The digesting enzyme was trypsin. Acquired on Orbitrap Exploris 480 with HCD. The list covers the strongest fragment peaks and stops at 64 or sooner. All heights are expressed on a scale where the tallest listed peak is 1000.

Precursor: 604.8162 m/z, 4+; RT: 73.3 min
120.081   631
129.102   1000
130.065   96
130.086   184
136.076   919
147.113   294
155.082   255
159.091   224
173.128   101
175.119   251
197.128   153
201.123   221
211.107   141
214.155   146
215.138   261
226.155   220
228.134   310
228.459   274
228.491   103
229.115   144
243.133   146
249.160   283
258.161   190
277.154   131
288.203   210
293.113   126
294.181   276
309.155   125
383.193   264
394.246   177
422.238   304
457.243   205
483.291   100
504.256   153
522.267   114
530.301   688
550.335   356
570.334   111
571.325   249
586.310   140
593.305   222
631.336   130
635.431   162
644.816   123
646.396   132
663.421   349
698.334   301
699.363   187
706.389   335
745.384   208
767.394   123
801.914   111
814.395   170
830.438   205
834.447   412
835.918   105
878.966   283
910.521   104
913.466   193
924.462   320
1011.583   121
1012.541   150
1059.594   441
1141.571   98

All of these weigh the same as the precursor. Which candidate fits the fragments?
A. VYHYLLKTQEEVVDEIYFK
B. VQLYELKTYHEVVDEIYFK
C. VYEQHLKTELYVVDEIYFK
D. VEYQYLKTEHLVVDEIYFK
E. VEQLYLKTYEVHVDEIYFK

(B)
Ion matches (b and y): 10 for A, 12 for B, 9 for C, 10 for D and 10 for E.

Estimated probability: 0.99
What each peak is:
| m/z | ion |
|---|---|
| 120.081 | imm F |
| 129.102 | y(1)-H2O |
| 130.086 | y(1)-NH3 |
| 136.076 | imm Y |
| 147.113 | y(1) |
| 211.107 | b(2)-NH3 |
| 228.134 | b(2) |
| 277.154 | y(2)-NH3 |
| 294.181 | y(2) |
| 457.243 | y(3) |
| 570.334 | y(4) |
| 699.363 | y(5) |
| 801.914 | b(13) 2+ |
| 814.395 | y(6) |
| 835.918 | y(13) 2+ |
| 913.466 | y(7) |
| 1012.541 | y(8) |
| 1141.571 | y(9) |
Another precursor seems to contribute: KLPPGGIPGIDLSDPKQLAEFAR (4+, m/z 605.59): y(1) 175.119, y(4) 522.267, b(6) 550.335, y(5) 593.305, b(7) 663.421, y(6) 706.389, y(7) 834.447, y(9) 1059.594